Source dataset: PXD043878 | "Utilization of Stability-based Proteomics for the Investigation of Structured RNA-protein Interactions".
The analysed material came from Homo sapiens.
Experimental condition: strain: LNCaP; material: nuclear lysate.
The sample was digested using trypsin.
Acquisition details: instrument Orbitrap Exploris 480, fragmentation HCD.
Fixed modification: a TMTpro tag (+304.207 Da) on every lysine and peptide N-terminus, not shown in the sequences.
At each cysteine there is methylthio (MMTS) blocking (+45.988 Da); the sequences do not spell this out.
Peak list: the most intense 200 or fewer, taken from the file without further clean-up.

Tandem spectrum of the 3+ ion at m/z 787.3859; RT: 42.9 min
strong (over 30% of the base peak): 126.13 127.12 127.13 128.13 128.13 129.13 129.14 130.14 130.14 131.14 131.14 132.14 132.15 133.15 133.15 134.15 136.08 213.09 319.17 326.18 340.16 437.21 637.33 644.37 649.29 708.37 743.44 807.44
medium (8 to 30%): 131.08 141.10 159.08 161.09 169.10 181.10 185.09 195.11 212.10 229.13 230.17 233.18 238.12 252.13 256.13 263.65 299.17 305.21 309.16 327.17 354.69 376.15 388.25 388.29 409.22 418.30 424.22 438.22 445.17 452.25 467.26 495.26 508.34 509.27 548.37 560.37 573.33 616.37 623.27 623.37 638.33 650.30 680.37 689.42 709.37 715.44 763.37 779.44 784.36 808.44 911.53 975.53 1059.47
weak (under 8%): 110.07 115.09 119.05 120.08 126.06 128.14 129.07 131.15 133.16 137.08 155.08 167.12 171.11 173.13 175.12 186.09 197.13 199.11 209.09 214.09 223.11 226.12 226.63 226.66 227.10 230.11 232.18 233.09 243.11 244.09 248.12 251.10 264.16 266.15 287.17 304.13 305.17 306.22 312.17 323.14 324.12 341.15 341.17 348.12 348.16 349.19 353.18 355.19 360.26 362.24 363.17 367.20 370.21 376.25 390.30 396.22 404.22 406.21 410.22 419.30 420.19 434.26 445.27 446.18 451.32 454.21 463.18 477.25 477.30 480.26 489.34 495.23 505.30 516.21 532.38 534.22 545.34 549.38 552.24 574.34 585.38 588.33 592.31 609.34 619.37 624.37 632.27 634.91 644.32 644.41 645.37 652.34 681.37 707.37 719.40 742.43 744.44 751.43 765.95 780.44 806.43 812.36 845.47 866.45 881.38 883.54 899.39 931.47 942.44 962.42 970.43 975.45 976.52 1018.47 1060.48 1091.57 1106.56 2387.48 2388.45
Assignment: M(ox)GQAVPAPTGAPPGGQPDYSAA, probability 90%
Formula: C96[13C]7H159N25[15N]2O34S
Theoretical neutral mass: 2359.1439 Da
Precursor error: -3.4 ppm
Intensity explained: 68%
Cleavages seen: 11 of 21
Protein: Far upstream element-binding protein 1 (FUBP1, Q96AE4)
Residues: 593-614
Species: Homo sapiens
Cleavage: one end was not made by the enzyme
Residues the ladder does not order: P6-A7, P8-A11, P13-Q16, P17-Y19
Fragment assignments: reporter ion at 126.13 | reporter ion at 127.12 | reporter ion at 127.13 | reporter ion at 128.13 | reporter ion at 128.13 | reporter ion at 128.14 | reporter ion at 129.13 | reporter ion at 129.14 | reporter ion at 130.14 | reporter ion at 130.14 | reporter ion at 131.14 | reporter ion at 131.14 | reporter ion at 131.15 | reporter ion at 132.14 | reporter ion at 132.15 | reporter ion at 133.15 | reporter ion at 133.15 | reporter ion at 133.16 | reporter ion at 134.15 | imm. Y at 136.08 | imm. Y isotope at 137.08 | y2 at 161.09 | internal PGG at 212.10 | internal GAP at 226.12 | y3-H2O at 230.11 | internal PTG-H2O at 238.12 | internal GGQ at 243.11 | y3 at 248.12 | internal PPG at 252.13 | internal PTG at 256.13 | internal PAP at 266.15 | internal QAV at 299.17 | whole tag at 305.21 | whole tag isotope at 306.22 | internal PPGG at 309.16 | internal APTG at 327.17 | internal PGGQ at 340.16 | internal QPD at 341.15 | internal PGGQ isotope at 341.17 | internal PAPT at 367.20 | internal PDY at 376.15 | internal QAVP at 396.22 | internal PAPTG at 424.22 | internal PPGGQ at 437.21 | internal PPGGQ isotope at 438.22 | b2-CH4SO at 445.27 | b1 at 452.25 | internal PDYS at 463.18 | internal PAPTGA at 495.26 | b2 at 509.27 | internal PDYSA at 534.22 | internal PGGQPD at 552.24 | b3-CH4SO at 573.33 | b3-CH4SO isotope at 574.34 | a3 at 609.34 | y6 at 623.27 | b3 at 637.33 | b3 isotope at 638.33 | b4-CH4SO at 644.37 | b4-CH4SO isotope at 645.37 | a4 at 680.37 | a4 isotope at 681.37 | b4 at 708.37 | b4 isotope at 709.37 | b5-CH4SO at 743.44 | b5-CH4SO isotope at 744.44 | a5 at 779.44 | a5 isotope at 780.44 | b5 at 807.44 | b5 isotope at 808.44 | b7-CH4SO at 911.53 | y10 at 962.42 | b7 at 975.53 | b7 isotope at 976.52 | y11 at 1059.47 | y11 isotope at 1060.48